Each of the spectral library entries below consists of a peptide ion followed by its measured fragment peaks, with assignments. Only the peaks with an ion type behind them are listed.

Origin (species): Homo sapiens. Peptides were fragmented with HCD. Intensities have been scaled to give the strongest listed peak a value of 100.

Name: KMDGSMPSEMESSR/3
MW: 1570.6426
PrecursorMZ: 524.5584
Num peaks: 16
175.120 9 y1
260.090 8 DGS internal
349.185 55 y3
460.217 11 y4-H2O
461.701 46 y8^2
478.227 91 y4
501.214 9 b5-H2O
519.225 33 b5
609.271 100 y5
632.251 20 b6-H2O
650.267 80 b6
738.305 41 y6
825.345 54 y7
904.382 23 y8-H2O
922.399 28 y8
963.405 20 b9
Conf.: 0.99